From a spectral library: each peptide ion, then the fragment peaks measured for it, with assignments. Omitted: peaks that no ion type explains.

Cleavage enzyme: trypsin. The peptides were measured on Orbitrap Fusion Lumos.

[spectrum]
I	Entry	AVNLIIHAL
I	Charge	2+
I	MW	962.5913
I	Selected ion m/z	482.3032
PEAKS
110.071 = 17 (immonium H)
143.118 = 100 (a2)
171.112 = 36 (b2)
199.180 = 3 (internal LI-CO)
200.139 = 22 (internal NL-CO)
203.138 = 3 (y2)
209.103 = 22 (internal HA)
214.118 = 6 (internal VN)
223.155 = 4 (internal IH-CO)
227.175 = 10 (internal LI)
228.134 = 18 (internal NL)
251.150 = 24 (internal IH)
285.156 = 29 (b3)
322.188 = 18 (y3-H2O)
327.204 = 3 (internal VNL)
340.198 = 65 (y3)
341.216 = 30 (internal NLI)
364.235 = 17 (internal IIH)
370.246 = 3 (a4)
398.240 = 7 (b4)
435.272 = 10 (y4-H2O)
453.282 = 26 (y4)
477.317 = 3 (internal LIIH)
566.367 = 21 (y5)
679.452 = 9 (y6)
776.466 = 8 (y7-NH3)
793.492 = 25 (y7)
Assignment confidence: 0.99